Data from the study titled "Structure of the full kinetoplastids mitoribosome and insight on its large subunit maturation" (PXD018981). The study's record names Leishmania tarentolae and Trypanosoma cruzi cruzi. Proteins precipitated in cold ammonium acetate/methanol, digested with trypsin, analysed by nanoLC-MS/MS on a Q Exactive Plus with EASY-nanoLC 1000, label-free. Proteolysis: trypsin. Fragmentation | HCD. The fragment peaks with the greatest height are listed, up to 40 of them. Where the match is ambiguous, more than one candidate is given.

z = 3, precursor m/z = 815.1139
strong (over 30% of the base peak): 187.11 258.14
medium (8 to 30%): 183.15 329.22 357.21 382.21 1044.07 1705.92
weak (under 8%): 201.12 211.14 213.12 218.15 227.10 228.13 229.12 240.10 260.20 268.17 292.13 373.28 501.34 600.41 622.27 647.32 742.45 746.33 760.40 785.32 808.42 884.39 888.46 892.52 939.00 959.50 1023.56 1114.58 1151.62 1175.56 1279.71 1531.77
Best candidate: SVAVPLGNPETVKQMYEVQILK (prob. 0.99)
Precursor mass error: +0.3 ppm
Explained intensity: 79%
Backbone bonds with an ion: 13 of 21
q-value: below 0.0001
Protein's organism: Leishmania tarentolae
Ions assigned: 258.14 -> b3, 187.11 -> b2, 1044.07 -> y18 2+, 382.21 -> int PLGN, 329.22 -> a4, 183.15 -> int PL-CO, 357.21 -> b4, 1705.92 -> y14, 260.20 -> y2, 1279.71 -> y10, 227.10 -> int PE, 268.17 -> int AVP, 201.12 -> int TV, 1151.62 -> y9, 211.14 -> int PL, 600.41 -> y5, 373.28 -> y3, 229.12 -> int EV, 939.00 -> y16 2+, 228.13 -> int VQ, 501.34 -> y4, 892.52 -> y7, 1023.56 -> y8
Probable second peptide in the scan: AMYQQYVQQESEAQLNEWAK, 3+, precursor 815.38. Ions: 218.15 -> y2, 622.27 -> b5, 647.32 -> y5, 760.40 -> y6, 884.39 -> b7, 888.46 -> y7, 959.50 -> y8, 1175.56 -> y10